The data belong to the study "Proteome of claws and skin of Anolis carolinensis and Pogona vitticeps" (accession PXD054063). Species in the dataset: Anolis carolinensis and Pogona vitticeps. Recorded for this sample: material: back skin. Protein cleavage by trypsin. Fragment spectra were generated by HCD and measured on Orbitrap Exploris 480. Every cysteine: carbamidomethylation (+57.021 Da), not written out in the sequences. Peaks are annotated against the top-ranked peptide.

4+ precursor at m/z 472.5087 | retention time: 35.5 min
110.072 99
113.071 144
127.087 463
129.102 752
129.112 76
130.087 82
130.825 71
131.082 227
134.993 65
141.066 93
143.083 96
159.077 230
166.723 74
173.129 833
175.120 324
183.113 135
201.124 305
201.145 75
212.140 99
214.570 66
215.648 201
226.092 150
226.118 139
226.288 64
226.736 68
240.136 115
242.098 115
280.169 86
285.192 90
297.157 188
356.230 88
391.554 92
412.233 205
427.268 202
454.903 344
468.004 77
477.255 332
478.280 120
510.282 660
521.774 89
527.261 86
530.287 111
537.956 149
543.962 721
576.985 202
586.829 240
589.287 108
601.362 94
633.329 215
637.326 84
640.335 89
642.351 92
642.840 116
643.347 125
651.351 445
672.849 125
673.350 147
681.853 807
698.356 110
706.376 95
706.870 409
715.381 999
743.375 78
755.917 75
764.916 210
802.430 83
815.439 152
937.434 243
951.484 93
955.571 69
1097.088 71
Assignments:
175.120 y1
215.648 y3++
280.169 y4++
530.287 y8++
586.829 y9++
391.554 y9+++
651.351 y10++
715.381 y11++
477.255 y11+++
764.916 y12++
510.282 y12+++
815.439 y13++
543.962 y13+++
576.985 y14+++
159.077 b2
521.774 y8-NH3++
642.351 y10-H2O++
642.840 y10-NH3++
706.376 y11-H2O++
706.870 y11-NH3++
755.917 y12-H2O++
141.066 b2-H2O
240.136 b3-H2O
131.082 a2
468.004 p-H2O++++
173.129 int. TV-CO
183.113 int. TV-H2O
201.124 int. TV
129.112 imm(R)
643.347 y10-NH3++ iso1
Peptide: GTVTVQELSQREEVRR
Reliability: very strong, 99%
Modified residues: none
Calculated monoisotopic mass: 1885.9970 Da
Mass error: +4.6 ppm
Intensity explained: 55%
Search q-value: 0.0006
From protein: Plectin isoform X1 (PLEC, A0A6J0ULI9)
Species: Pogona vitticeps
Order not fixed by the main ion series: G1-T2, S9-E12, V14-R15